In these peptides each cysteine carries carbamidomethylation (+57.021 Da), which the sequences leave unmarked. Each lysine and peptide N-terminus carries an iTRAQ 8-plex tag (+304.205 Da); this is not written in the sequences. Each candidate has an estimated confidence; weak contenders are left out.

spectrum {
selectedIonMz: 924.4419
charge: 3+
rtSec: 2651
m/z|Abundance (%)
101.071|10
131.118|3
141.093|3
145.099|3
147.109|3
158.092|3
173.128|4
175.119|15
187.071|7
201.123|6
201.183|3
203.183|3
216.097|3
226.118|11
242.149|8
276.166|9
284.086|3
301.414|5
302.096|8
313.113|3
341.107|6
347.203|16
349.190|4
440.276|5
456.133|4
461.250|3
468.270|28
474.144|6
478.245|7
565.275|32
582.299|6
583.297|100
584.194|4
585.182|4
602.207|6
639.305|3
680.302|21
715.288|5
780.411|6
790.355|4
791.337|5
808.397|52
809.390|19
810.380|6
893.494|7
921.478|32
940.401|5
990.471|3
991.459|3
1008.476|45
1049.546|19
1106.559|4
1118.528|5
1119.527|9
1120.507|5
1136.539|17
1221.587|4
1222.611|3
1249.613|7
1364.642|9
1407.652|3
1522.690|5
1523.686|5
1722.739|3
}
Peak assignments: imm Q (101.07), y1-NH3 (158.09), int SL-CO (173.13), y1 (175.12), int GE (187.07), int SL (201.12), int QS (216.10), int PQ (226.12), int QI (242.15), y2 (276.17), int DGE-H2O (284.09), int DGE (302.10), y3 (347.20), a1 (440.28), b1 (468.27), y4 (478.25), y5 (565.28), b2 (583.30), int PQIQGD (639.31), y6 (680.30), y7-H2O (790.36), y7-NH3 (791.34), y9-H2O (990.47), y9-NH3 (991.46), y9 (1008.48), b6 (1049.55), b7 (1106.56), y10-H2O (1118.53), y10-NH3 (1119.53), y10 (1136.54), b8 (1221.59), y11 (1249.61), y12 (1364.64), b10 (1407.65), b11 (1522.69), b11 iso1 (1523.69), y16 (1722.74)
Candidates:
#1 YDPQIQGDGEDLQSLQDSMATR: almost certain
PTMs: only the fixed ones
Chemical formula: C108[13C]7H183N32[15N]O44S
Backbone bonds with an ion: 15 of 21
Residues the ladder does not order: P3-Q6, G9-E10, S14-Q16

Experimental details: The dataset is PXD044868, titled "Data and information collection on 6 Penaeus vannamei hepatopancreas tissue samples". Sampled organism(s): Penaeus vannamei. Recorded for this sample: material: hepatopancreas; treatment: white spot syndrome virus infection; time: 12 h post infection. Cleavage enzyme: trypsin. Instrument of acquisition: Q Exactive HF.